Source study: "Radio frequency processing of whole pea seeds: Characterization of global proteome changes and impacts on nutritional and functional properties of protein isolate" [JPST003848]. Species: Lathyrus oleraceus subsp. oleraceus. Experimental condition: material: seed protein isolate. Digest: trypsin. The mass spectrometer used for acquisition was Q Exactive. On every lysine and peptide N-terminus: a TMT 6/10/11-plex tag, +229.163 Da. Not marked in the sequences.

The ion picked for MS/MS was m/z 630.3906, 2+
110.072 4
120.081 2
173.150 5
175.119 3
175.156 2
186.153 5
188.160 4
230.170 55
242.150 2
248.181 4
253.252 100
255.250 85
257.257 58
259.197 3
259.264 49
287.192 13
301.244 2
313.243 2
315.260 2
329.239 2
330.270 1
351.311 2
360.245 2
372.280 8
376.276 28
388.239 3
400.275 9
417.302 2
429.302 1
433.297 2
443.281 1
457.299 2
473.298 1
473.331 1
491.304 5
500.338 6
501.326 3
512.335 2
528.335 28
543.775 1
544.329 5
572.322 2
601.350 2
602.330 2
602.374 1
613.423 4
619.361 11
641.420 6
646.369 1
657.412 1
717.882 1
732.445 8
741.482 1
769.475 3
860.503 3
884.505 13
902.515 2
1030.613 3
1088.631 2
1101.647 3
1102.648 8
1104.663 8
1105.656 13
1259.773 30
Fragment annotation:
ion	m/z
y1	376.276
y2	491.304
y3	619.361
y4	732.445
y5	860.503
b1	287.192
b2	400.275
b3	528.335
b4	641.420
b5	769.475
b6	884.505
y3-H2O	601.350
y3-NH3	602.330
a1	259.197
a2	372.280
a3	500.338
a4	613.423
a5	741.482
parent	1259.773
tag ion	230.170
Top candidate: GLQIQDK, 0.99
Molecular formula: C50[13C]8H100N12[15N]2O16 | Mass error: +1.2 ppm | Intensity explained: 37% | Bond coverage: 6 of 6 | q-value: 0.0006 | Protein's organism: Pisum sativum | Precursor neutral mass: 1258.767 Da